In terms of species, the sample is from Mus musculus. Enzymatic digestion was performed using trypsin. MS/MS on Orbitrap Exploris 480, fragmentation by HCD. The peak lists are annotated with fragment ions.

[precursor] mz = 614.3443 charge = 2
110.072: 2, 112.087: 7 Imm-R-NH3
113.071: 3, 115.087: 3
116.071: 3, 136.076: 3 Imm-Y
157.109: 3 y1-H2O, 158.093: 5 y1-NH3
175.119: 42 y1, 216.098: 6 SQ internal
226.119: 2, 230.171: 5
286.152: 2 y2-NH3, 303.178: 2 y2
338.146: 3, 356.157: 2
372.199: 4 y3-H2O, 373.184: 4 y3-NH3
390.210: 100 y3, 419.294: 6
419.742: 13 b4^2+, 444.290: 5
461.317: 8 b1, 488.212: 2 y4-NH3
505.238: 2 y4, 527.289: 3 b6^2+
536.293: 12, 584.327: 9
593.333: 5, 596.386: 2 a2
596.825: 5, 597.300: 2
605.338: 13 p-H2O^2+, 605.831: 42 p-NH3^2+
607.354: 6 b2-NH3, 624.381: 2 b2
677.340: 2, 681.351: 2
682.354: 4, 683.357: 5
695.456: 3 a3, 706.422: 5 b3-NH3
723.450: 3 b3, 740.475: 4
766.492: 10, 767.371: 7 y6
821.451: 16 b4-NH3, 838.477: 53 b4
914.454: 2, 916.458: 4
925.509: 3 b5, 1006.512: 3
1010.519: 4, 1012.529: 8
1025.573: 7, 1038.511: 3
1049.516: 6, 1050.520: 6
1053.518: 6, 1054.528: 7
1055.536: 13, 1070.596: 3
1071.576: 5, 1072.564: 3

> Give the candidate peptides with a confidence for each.
[TMTpro]-RYVDSQR (firm)

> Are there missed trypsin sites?
missed=1; after R1.

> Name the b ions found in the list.
b1, b2, b3, b4, b5 and b6.

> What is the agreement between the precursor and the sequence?
The computed m/z is 614.3419; the error is therefore +3.9 ppm.

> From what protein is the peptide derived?
Flavin-containing monooxygenase 5 (Fmo5, P97872), residues 419 to 425.